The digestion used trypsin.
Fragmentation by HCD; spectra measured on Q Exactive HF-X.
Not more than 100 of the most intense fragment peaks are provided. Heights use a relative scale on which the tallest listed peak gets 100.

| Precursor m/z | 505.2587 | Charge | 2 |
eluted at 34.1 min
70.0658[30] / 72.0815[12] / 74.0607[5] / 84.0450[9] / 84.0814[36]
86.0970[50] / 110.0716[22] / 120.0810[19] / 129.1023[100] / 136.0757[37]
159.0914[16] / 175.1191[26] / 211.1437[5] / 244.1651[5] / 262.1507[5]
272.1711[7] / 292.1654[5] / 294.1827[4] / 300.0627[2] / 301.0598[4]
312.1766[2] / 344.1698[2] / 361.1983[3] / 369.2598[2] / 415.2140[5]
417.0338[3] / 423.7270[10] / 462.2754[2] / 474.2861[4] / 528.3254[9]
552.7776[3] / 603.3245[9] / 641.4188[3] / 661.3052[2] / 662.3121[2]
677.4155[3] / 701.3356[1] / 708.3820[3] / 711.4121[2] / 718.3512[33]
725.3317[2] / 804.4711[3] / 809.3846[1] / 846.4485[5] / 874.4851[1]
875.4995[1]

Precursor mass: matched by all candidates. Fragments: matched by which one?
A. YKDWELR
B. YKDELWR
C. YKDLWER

(B)
Per candidate, the matched b and y ions number 6 for A, 8 for B and 6 for C.

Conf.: near certain
Assignments: 84.0450 -> E-H2O immonium, 84.0814 -> K-NH3 immonium, 86.0970 -> L/I immonium, 136.0757 -> Y immonium, 159.0914 -> W immonium, 175.1191 -> y1+, 292.1654 -> b2+, 344.1698 -> y2-NH3+, 361.1983 -> y2+, 415.2140 -> y6-NH3++, 423.7270 -> y6++, 474.2861 -> y3+, 603.3245 -> y4+, 718.3512 -> y5+, 846.4485 -> y6+